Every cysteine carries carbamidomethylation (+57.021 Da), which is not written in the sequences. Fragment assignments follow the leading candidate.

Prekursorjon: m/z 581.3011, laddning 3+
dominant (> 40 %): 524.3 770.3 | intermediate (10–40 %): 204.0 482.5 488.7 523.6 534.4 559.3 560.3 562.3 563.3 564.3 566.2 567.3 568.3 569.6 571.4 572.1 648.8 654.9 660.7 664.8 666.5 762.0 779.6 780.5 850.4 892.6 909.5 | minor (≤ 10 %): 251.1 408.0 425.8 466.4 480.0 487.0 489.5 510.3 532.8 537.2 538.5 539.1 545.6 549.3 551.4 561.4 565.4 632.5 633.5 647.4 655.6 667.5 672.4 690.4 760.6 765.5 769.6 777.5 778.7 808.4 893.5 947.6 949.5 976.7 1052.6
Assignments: 770.3 [b13^2+]; 892.6 [b8]; 779.6 [b7]; 567.3 [b5]; 562.3 [y5]; 648.8 [b11^2+]; 666.5 [b6]; 780.5 [b7 M+1]; 850.4 [y7]; 482.5 [y8^2+]; 690.4 [y6]; 893.5 [b8 M+1]; 667.5 [b6 M+1]; 549.3 [b5-18]; 425.8 [y7^2+]; 672.4 [y6-18]; 1052.6 [b9]
Call: (-17.03)-QGIREVILCKDQDGK, probability 99%
Monoisotopic mass: 1740.8829 Da
Precursor mass error: -0.8 ppm
Matched intensity: 35%
Backbone bonds with an ion: 8 of 14
Protein match: Syntenin-1 (Sdcbp, O08992)
Position in protein: 111-125
Protein's organism: Mus musculus
Observed mass: 1740.881 Da

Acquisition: Organism(s): Mus musculus. The study asks how chemotherapy changes the protein cargo of extracellular vesicles released by mouse 4T1 breast cancer cells. Cells were treated for 72 h with paclitaxel or its vehicle, cremophor, and EVs were isolated by ultracentrifugation for proteomics. Two acquisition batches each hold paired paclitaxel and vehicle samples. Sample details: strain: 4T1; material: extracellular vesicles; treatment: paclitaxel; time: 72 h; medium: EV-depleted medium with 5% FBS. The experiment used LTQ Orbitrap Elite as its mass spectrometer. Fragment tolerance: 0.5 m/z.